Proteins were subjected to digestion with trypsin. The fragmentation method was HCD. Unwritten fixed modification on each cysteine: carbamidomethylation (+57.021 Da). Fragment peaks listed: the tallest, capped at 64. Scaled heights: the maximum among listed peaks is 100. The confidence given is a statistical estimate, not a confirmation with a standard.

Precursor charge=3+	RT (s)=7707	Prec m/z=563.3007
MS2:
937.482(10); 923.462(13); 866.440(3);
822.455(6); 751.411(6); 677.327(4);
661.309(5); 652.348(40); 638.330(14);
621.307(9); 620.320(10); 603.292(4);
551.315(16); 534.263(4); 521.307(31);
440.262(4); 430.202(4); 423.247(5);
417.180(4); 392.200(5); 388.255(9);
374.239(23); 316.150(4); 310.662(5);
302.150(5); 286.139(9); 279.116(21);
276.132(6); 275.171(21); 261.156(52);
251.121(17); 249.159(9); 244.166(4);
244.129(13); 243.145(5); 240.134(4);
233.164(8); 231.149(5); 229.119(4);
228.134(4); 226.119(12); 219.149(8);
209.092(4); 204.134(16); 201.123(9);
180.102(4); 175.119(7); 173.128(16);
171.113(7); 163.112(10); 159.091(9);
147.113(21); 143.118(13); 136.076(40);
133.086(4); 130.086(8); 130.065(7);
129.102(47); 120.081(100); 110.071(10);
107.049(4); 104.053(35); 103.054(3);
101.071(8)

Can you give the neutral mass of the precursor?
Take the m/z, subtract 1.00728, multiply what remains by 3, and you get 1686.880 Da.

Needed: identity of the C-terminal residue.
It is lysine (K).

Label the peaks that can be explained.
147.113 is y1, 261.156 is y2, 374.239 is y3, 521.307 is y4, 652.348 is y5, 822.455 is y7, 937.482 is y8, 638.330 is b5, 751.411 is b6, 866.440 is b7, 923.462 is b8, 129.102 is y1-H2O, 130.086 is y1-NH3, 243.145 is y2-H2O, 244.129 is y2-NH3, 620.320 is b5-H2O, 621.307 is b5-NH3, 310.662 is b5-H2O²⁺, 143.118 is GI-CO internal, 171.113 is GI internal, 173.128 is SL-CO internal, 201.123 is SL internal, 228.134 is IN internal, 229.119 is LD internal, 251.121 is MF-CO internal, 276.132 is FQ internal, 279.116 is MF internal, 286.139 is LDG internal, 316.150 is SLD internal, 392.200 is IMF internal, 417.180 is DGIM internal, 101.071 is imm(Q), 104.053 is imm(M), 120.081 is imm(F)

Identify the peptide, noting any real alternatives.
KFFQSLDGIMFINK, 99%

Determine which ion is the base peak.
m/z 120.081 is labelled imm(F), which refers to the immonium ion of phenylalanine.

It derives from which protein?
Serine protease inhibitor Kazal-type 5 (SPINK5, Q9NQ38), residues 49 to 62.

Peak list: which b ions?
b5, b6, b7 and b8.